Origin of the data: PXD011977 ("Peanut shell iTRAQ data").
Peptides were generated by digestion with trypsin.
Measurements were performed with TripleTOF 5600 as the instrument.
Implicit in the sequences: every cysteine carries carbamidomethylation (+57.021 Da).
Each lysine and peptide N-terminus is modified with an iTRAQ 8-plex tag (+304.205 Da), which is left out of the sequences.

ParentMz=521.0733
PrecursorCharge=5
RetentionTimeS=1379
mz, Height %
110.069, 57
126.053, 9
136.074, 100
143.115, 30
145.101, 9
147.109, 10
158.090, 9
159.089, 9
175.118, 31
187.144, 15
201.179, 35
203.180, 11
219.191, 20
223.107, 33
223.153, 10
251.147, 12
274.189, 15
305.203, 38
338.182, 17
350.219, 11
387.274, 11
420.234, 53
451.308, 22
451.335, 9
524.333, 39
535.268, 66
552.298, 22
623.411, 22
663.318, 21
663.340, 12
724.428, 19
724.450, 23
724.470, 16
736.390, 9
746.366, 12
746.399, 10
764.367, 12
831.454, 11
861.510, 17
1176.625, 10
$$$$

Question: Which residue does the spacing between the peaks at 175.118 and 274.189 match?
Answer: With a residue mass of 99.068, valine (V) matches the gap of 99.071.

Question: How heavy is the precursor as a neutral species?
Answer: With 1.00728 as the proton mass, (m/z − 1.00728) × 5 = 2600.330 Da.

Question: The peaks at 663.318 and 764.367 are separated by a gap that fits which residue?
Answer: Gap: 101.049 | Match: threonine (T) | Residue mass: 101.048

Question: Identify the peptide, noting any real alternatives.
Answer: DDQTLQSYGLEADHTVHLVR (99%)

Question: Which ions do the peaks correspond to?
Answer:
136.074	Imm-Y
535.268	b(2)
110.069	Imm-H
420.234	b(1)
524.333	y(4)
175.118	y(1)
724.450	y(6)
623.411	y(5)
663.318	b(3)
861.510	y(7)
338.182	HTV internal
274.189	y(2)
764.367	b(4)
746.366	b(4)-H2O
350.219	VHL internal
387.274	y(3)
1176.625	y(10)
746.399	y(13)-H2O 2+
158.090	y(1)-NH3

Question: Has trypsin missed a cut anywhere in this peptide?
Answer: It has none.